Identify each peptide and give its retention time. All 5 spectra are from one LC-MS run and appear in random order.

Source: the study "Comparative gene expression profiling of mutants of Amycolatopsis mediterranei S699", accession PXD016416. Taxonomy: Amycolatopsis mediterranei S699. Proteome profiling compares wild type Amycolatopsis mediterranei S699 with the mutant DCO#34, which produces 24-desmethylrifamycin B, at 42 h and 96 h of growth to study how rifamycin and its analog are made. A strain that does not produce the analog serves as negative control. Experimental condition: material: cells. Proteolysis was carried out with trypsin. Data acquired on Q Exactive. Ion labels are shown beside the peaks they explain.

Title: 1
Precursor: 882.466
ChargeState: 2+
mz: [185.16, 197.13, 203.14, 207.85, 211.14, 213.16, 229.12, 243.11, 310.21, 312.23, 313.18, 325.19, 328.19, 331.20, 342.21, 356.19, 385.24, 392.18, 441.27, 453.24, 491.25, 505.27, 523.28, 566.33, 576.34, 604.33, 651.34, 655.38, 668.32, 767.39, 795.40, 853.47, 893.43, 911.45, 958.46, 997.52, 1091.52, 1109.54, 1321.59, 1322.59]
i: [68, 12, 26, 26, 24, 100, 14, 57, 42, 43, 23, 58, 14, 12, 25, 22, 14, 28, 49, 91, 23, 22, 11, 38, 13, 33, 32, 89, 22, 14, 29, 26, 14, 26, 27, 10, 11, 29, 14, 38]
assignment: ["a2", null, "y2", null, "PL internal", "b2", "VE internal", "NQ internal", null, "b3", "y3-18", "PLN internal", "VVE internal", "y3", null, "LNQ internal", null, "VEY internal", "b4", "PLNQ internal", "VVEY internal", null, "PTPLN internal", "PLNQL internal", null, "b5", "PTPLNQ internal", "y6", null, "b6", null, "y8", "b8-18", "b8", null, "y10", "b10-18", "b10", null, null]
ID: IVVEYYGSPTPLNQLA (confidence 99%)
RT: 56.7 min

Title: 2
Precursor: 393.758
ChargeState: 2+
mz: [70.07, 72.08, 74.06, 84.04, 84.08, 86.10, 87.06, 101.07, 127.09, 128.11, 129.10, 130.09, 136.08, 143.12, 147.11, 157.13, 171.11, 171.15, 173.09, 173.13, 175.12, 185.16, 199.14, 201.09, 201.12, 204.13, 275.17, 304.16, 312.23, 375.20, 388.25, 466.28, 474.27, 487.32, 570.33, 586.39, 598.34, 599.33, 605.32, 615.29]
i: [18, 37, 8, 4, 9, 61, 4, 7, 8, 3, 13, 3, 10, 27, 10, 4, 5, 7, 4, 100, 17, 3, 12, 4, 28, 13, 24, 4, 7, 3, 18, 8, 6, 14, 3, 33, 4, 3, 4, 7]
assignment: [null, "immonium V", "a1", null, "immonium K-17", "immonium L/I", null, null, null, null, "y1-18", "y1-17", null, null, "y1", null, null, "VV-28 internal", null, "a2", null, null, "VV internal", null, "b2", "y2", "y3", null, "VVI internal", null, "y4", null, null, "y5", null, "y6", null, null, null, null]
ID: TVVVIAGK (confidence 99%)
RT: 35.9 min

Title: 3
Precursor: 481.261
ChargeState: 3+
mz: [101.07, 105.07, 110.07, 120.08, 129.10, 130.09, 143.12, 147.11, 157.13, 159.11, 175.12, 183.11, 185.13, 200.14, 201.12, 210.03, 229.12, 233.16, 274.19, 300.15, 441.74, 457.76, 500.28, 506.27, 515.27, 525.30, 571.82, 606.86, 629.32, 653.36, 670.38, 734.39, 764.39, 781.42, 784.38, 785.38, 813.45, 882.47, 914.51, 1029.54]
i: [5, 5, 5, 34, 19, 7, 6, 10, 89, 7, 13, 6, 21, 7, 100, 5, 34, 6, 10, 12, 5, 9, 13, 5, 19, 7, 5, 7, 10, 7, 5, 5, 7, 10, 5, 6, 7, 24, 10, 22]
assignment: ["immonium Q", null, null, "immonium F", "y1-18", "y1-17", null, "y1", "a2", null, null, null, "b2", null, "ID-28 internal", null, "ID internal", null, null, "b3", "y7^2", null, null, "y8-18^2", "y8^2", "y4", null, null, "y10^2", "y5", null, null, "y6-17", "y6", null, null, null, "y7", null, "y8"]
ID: AIDIFTQQYSKK (confidence 99%)
RT: 47.3 min

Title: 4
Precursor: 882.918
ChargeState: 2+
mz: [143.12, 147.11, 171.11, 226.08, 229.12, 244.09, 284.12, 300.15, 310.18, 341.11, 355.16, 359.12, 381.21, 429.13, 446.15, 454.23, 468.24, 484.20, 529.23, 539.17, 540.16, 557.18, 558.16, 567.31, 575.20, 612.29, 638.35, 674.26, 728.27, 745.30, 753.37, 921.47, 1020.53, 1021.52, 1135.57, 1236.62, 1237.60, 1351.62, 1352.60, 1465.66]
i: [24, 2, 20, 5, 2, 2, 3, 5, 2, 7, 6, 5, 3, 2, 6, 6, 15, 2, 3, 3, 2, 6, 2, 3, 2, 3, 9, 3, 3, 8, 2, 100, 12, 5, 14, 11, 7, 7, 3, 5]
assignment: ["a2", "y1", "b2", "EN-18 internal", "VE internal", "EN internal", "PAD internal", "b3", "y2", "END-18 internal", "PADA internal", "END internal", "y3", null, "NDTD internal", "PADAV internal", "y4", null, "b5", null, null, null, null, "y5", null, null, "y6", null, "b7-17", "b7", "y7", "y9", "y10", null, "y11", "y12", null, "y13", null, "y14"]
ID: AVENDTDVPADAVSAYK (confidence 99%)
RT: 42.1 min

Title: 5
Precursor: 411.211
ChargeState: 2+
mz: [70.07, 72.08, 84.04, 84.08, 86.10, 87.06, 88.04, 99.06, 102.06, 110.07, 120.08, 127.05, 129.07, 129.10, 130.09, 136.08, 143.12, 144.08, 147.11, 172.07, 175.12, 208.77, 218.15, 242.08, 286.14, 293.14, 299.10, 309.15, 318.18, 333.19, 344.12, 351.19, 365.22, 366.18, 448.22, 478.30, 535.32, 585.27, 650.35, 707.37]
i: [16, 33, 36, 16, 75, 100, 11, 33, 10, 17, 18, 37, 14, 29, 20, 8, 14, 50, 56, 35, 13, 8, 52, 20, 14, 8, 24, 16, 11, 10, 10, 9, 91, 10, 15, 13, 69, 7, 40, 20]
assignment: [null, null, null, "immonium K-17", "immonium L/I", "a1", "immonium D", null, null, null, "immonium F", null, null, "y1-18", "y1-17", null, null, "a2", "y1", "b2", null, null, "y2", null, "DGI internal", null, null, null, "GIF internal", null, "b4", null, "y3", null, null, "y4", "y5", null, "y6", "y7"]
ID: [+57.0215]-GGDGIFAK (confidence 85%)
RT: 29.7 min